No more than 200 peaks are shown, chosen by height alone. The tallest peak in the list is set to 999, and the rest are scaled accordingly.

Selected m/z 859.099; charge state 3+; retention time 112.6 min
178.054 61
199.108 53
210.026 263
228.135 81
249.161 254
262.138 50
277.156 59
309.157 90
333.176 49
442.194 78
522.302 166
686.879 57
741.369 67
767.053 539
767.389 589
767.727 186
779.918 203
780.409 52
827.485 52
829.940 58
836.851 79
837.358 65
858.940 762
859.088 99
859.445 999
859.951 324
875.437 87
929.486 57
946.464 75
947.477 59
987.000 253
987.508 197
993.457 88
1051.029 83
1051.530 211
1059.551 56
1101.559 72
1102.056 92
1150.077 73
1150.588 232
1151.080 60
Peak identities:
| m/z | ion |
|---|---|
| 262.138 | y2+ |
| 333.176 | y3+ |
| 522.302 | y10++ |
| 686.879 | y13++ |
| 779.918 | y15++ |
| 929.486 | y18++ |
| 987.000 | y19++ |
| 1051.029 | y20++ |
| 1101.559 | y21++ |
| 1150.077 | y22++ |
| 767.053 | y22+++ |
| 277.156 | b2+ |
| 249.161 | a2+ |
| 442.194 | int PTQD |
| 767.389 | y22+++ isotope |
| 767.727 | y22+++ 2nd isotope |
| 987.508 | y19++ isotope |
| 1102.056 | y21++ isotope |
Candidates: {"LYPTQDEAVADLTN(deam)GRLDAVVADK": "likely"}

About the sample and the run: Digestion protease: trypsin. The peptides were measured on Q Exactive.